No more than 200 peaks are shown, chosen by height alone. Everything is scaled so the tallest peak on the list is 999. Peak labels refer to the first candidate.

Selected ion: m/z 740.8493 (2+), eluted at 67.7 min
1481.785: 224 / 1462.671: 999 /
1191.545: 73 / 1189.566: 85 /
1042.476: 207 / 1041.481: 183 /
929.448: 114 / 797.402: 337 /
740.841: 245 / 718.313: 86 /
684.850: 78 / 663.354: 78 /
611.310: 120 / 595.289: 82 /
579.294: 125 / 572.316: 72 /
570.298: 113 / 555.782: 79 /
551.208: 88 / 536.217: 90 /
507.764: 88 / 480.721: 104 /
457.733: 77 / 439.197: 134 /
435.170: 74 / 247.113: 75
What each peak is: 439.197 b3, 536.217 b4-NH3, 595.289 y10 2+, 611.310 y5, 740.841 precursor 2+, 797.402 y7, 1042.476 y9, 1189.566 y10
Candidates:
1. QYFNMSVSETFK: 90%
Chemical formula: C67H97N15O21S; Share of listed intensity explained: 32%; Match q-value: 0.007; Neutral mass: 1479.684 Da

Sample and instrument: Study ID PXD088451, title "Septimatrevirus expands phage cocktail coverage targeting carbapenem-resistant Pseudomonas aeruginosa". Proteins were proteolysed with trypsin. Acquisition instrument: timsTOF HT.